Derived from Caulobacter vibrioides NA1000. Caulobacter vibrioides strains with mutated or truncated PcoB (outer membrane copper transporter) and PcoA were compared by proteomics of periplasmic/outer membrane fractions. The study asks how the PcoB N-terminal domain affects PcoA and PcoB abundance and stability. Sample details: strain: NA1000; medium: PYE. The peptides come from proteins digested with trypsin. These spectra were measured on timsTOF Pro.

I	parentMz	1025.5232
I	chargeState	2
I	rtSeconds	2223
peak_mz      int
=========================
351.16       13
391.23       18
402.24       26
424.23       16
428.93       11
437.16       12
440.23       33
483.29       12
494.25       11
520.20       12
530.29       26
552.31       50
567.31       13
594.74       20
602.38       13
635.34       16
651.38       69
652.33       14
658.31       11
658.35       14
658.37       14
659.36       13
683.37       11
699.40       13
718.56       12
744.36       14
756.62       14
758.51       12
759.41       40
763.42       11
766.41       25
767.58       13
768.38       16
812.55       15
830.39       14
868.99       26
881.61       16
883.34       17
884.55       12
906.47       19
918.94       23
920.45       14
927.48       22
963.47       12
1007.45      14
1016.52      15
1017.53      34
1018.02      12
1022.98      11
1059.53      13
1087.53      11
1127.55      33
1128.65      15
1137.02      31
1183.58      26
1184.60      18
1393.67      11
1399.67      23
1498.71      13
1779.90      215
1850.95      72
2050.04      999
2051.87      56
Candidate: AQAPALVDTGYGFTQQVQR (confidence 0.99)
Modifications: none
Formula: C90H140N26O29
Error: +1.9 ppm
Cleavages seen: 12 of 18
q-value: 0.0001
Species: Caulobacter vibrioides
Order taken from the database: A1-Q2, P4-L6, G10-Y11, V17-R19
Ions assigned: 351.16: b4-NH3, 402.24: y3, 437.16: int DTGY, 530.29: y4, 552.31: b6, 651.38: b7, 658.37: y5, 759.41: y6, 766.41: b8, 906.47: y7, 1016.52: p-H2O^2, 1087.53: b11, 1127.55: b12-NH3, 1183.58: y10, 1399.67: y12, 1498.71: y13, 1779.90: y16, 1850.95: y17, 2050.04: p